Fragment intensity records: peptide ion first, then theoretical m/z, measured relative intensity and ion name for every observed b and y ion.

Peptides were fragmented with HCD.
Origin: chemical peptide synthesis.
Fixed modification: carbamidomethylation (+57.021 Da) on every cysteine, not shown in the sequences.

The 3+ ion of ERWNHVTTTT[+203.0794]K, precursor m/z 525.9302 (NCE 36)
(147.113,58%) <y1>
(286.151,27%) <b2>
(362.170,88%) <b5++>
(411.704,47%) <b6++>
(462.228,43%) <b7++>
(472.230,4%) <b3>
(512.752,18%) <b8++>
(563.275,3%) <b9++>
(586.273,58%) <b4>
(723.332,100%) <b5>
(754.383,8%) <y5>
(822.401,59%) <b6>
(923.448,16%) <b7>
(1024.496,5%) <b8>
(1125.544,12%) <b9>

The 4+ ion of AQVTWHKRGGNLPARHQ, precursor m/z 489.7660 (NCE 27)
(147.076,4%) <y1>
(200.103,27%) <b2>
(299.171,3%) <b3>
(304.667,5%) <y5++>
(440.236,4%) <y3>
(457.589,6%) <y12+++>
(475.252,2%) <y9++>
(511.274,2%) <y4>
(519.615,13%) <y13+++>
(553.302,47%) <y10++>
(558.310,1%) <b15+++>
(586.320,100%) <y15+++>
(603.996,7%) <b16+++>
(608.326,10%) <y5>
(617.350,5%) <y11++>
(618.323,4%) <b11++>
(629.007,3%) <y16+++>
(674.865,2%) <b12++>
(685.879,7%) <y12++>
(778.919,3%) <y13++>
(829.443,1%) <y14++>

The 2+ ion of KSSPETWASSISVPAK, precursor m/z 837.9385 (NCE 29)
(147.113,11%) <y1>
(216.134,2%) <b2>
(218.150,3%) <y2>
(303.166,8%) <b3>
(315.203,100%) <y3>
(414.271,3%) <y4>
(501.303,8%) <y5>
(529.262,2%) <b5>
(631.307,2%) <b12++>
(686.859,3%) <y13++>
(730.375,3%) <y14++>
(788.451,7%) <y8>
(816.389,5%) <b7>
(859.488,13%) <y9>
(887.426,3%) <b8>
(974.458,3%) <b9>
(1045.568,8%) <y10>
(1146.615,8%) <y11>
(1174.574,3%) <b11>
(1360.674,30%) <b13>
(1372.711,11%) <y13>
(1459.743,6%) <y14>
(1546.775,8%) <y15>

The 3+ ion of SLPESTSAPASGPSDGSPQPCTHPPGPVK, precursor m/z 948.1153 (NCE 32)
(147.113,4%) <y1>
(201.123,8%) <b2>
(298.176,1%) <b3>
(343.234,3%) <y3>
(366.214,1%) <y7++>
(400.255,5%) <y4>
(427.219,3%) <b4>
(497.308,9%) <y5>
(514.251,1%) <b5>
(545.279,28%) <y10++>
(594.361,100%) <y6>
(657.835,18%) <y12++>
(701.351,3%) <y13++>
(729.862,5%) <y14++>
(731.420,8%) <y7>
(773.368,3%) <b8>
(787.375,1%) <y15++>
(832.468,6%) <y8>
(879.417,12%) <y17++>
(907.928,13%) <y18++>
(951.444,16%) <y19++>
(986.963,4%) <y20++>
(992.498,5%) <y9>
(1035.489,87%) <y21++>
(1071.008,14%) <y22++>
(1089.551,67%) <y10>
(1114.524,9%) <y23++>
(1165.047,6%) <y24++>
(1208.563,9%) <y25++>
(1217.609,1%) <y11>
(1273.085,3%) <y26++>
(1314.662,37%) <y12>
(1321.611,7%) <y27++>
(1348.616,2%) <b28++>
(1401.694,2%) <y13>
(1458.716,14%) <y14>
(1573.743,3%) <y15>
(1757.828,3%) <y17>
(1814.849,2%) <y18>
(1901.881,1%) <y19>

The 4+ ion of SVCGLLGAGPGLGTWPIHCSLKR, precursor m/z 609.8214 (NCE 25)
(175.119,4%) <y1>
(187.108,17%) <b2>
(347.138,7%) <b3>
(400.713,2%) <y6++>
(404.160,2%) <b4>
(452.240,1%) <y11+++>
(489.934,1%) <y12+++>
(503.330,1%) <y4>
(505.782,19%) <y8++>
(517.244,10%) <b5>
(541.293,97%) <y14+++>
(560.300,46%) <y15+++>
(583.979,3%) <y16+++>
(598.821,12%) <y9++>
(602.986,15%) <y17+++>
(630.328,7%) <b6>
(640.681,15%) <y18+++>
(649.345,16%) <y10++>
(663.361,1%) <y5>
(677.856,100%) <y11++>
(687.349,16%) <b7>
(734.398,18%) <y12++>
(750.726,17%) <y21+++>
(758.387,6%) <b8>
(762.909,29%) <y13++>
(800.420,4%) <y6>
(811.435,47%) <y14++>
(815.408,13%) <b9>
(839.946,29%) <y15++>
(875.464,6%) <y16++>
(903.975,24%) <y17++>
(960.517,8%) <y18++>
(969.482,13%) <b11>
(1010.556,7%) <y8>

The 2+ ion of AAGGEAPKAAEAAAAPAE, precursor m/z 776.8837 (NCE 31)
(143.081,2%) <b2>
(148.060,8%) <y1>
(219.098,11%) <y2>
(316.150,100%) <y3>
(386.167,3%) <b5>
(387.187,14%) <y4>
(457.204,5%) <b6>
(477.238,4%) <b11++>
(512.757,16%) <b12++>
(548.275,13%) <b13++>
(548.785,5%) <y12++>
(583.794,6%) <b14++>
(584.304,2%) <y13++>
(619.312,1%) <b15++>
(682.352,3%) <b8>
(753.389,5%) <b9>
(824.426,5%) <b10>
(953.469,4%) <b11>
(1024.506,6%) <b12>
(1095.543,9%) <b13>
(1096.563,3%) <y12>
(1166.580,9%) <b14>
(1167.600,4%) <y13>
(1237.617,28%) <b15>

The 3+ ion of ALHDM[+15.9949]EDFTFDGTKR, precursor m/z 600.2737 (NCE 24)
(175.119,14%) <y1>
(185.128,10%) <b2>
(231.145,52%) <y4++>
(288.659,17%) <y5++>
(303.214,3%) <y2>
(322.187,38%) <b3>
(362.193,62%) <y6++>
(404.262,7%) <y3>
(412.717,48%) <y7++>
(414.663,31%) <b7++>
(437.214,10%) <b4>
(461.283,59%) <y4>
(486.251,45%) <y8++>
(488.197,17%) <b8++>
(538.721,41%) <b9++>
(543.764,10%) <y9++>
(576.310,100%) <y5>
(584.250,7%) <b5>
(608.286,7%) <y10++>
(681.803,14%) <y11++>
(713.292,7%) <b6>
(723.378,83%) <y6>
(739.317,59%) <y12++>
(807.846,52%) <y13++>
(824.426,34%) <y7>
(828.319,48%) <b7>
(971.495,7%) <y8>
(975.388,31%) <b8>
(1076.435,21%) <b9>
(1338.531,7%) <b11>

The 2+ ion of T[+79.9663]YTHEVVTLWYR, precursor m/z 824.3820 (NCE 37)
(175.119,23%) <y1>
(338.182,11%) <y2>
(524.262,12%) <y3>
(601.819,26%) <y9++>
(637.346,12%) <y4>
(652.343,3%) <y10++>
(738.393,35%) <y5>
(837.462,60%) <y6>
(936.530,100%) <y7>
(1065.573,90%) <y8>
(1202.632,39%) <y9>
(1303.679,7%) <y10>

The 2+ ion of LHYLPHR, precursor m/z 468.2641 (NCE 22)
(175.119,5%) <y1>
(251.150,67%) <b2>
(409.231,23%) <y3>
(411.722,55%) <y6++>
(414.214,19%) <b3>
(522.315,17%) <y4>
(527.298,10%) <b4>
(685.378,100%) <y5>
(761.409,3%) <b6>
(822.437,1%) <y6>

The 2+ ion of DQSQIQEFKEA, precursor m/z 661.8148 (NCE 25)
(219.098,12%) <y2>
(244.093,100%) <b2>
(331.125,17%) <b3>
(347.193,53%) <y3>
(459.183,26%) <b4>
(494.261,31%) <y4>
(540.272,6%) <y9++>
(552.770,2%) <b9++>
(572.267,28%) <b5>
(604.301,3%) <y10++>
(617.291,16%) <b10++>
(623.304,27%) <y5>
(700.326,7%) <b6>
(751.362,36%) <y6>
(829.369,12%) <b7>
(864.446,30%) <y7>
(976.437,15%) <b8>
(992.505,12%) <y8>
(1079.537,53%) <y9>
(1104.532,2%) <b9>